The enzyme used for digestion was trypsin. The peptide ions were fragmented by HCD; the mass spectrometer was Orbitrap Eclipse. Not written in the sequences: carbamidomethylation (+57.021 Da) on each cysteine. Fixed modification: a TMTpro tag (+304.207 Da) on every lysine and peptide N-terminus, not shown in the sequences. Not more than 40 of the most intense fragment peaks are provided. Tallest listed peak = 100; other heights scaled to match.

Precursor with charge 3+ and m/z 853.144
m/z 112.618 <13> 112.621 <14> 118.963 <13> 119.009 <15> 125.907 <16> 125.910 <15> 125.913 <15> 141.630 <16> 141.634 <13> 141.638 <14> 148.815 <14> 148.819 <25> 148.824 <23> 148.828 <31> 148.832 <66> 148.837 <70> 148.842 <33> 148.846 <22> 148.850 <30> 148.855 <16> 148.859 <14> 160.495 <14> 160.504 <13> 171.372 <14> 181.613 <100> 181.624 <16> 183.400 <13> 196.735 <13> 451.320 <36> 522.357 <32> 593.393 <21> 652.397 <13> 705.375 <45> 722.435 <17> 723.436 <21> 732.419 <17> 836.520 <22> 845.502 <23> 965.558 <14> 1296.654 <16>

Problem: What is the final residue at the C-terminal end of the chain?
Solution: Lysine (K)

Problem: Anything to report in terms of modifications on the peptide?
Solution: Negative.

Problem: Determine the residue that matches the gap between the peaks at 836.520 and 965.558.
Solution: That is a gap of 129.038, so it matches glutamate (E) (residue mass 129.043).

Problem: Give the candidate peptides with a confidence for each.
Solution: FSLALECGNIEIALEAAK 99%

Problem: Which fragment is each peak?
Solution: 451.320 = y1, 522.357 = y2, 593.393 = y3, 652.397 = b3, 722.435 = y4, 723.436 = b4, 836.520 = b5, 965.558 = b6, 1296.654 = b9